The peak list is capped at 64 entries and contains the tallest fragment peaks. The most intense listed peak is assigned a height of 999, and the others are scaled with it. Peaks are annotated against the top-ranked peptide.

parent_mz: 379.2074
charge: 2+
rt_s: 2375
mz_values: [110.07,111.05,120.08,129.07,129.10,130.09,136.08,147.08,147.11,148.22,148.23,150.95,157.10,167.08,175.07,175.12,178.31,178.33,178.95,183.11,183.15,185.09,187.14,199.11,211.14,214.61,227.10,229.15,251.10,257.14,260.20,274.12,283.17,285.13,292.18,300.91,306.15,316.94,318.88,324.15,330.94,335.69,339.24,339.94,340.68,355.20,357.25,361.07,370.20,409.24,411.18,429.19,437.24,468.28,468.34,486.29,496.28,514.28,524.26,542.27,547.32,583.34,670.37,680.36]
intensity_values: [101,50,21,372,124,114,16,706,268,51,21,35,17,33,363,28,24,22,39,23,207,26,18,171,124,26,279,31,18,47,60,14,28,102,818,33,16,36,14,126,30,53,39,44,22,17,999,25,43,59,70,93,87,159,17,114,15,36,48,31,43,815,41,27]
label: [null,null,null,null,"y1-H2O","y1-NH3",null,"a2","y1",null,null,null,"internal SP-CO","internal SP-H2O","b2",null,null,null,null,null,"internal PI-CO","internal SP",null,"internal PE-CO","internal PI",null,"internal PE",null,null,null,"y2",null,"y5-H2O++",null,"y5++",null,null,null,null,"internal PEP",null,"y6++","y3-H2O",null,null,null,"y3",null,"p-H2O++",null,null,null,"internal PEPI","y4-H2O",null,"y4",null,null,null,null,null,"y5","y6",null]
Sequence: SSPEPIK [very strong, 99%]
PTMs: none
Elemental formula: C33H56N8O12
Calculated mass: 756.4018 Da
Error: -2.0 ppm
Explained intensity: 77%
Backbone bonds with an ion: 6 of 6
Precursor neutral mass: 756.400 Da

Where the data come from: The study's record names Yarrowia lipolytica and Rhodotorula toruloides. Sample details: strain: IFO0880; material: cells; method: label-free data-dependent acquisition, Orbitrap Fusion Lumos. Digest: trypsin. The technique used to fragment the peptides was HCD.